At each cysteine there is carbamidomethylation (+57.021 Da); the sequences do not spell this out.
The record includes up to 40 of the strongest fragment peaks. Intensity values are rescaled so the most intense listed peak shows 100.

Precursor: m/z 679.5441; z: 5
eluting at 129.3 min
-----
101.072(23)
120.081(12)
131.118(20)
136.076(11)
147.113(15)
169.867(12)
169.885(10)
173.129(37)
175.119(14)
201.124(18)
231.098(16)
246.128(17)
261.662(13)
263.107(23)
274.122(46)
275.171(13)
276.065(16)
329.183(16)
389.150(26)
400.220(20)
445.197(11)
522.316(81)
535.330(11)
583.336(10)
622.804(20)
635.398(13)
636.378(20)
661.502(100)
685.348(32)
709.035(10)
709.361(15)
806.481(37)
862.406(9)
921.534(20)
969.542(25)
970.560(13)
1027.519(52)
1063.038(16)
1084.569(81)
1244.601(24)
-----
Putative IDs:
* SLQALTEVDGPSAAPSQTHHSNPFGTQIPLHR, probability 0.90
Modified residues: none
Molecular formula: C147H229N45O48
Matched intensity: 41%
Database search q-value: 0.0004
Neutral mass: 3392.684 Da
Order taken from the database: S1-L2, L5-A13, P15-N22, P23-F24, G25-Q27, P29-H31
Fragment ions: Q immonium at 101.072; F immonium at 120.081; a2 at 173.129; y1 at 175.119; b2 at 201.124; y4 2+ at 261.662; b3 at 329.183; b4 at 400.220; internal TEVD at 445.197; y4 at 522.316; y10 2+ at 583.336; y5 at 635.398; y18 3+ at 685.348; y19 3+ at 709.035; y8 at 921.534; y18 2+ at 1027.519; y19 2+ at 1063.038

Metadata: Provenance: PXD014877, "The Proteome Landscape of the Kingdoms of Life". Recorded for this sample: organism: Gallus gallus; fraction: high-pH fraction 7. Digestion protease: trypsin. Acquisition: HCD on Q Exactive.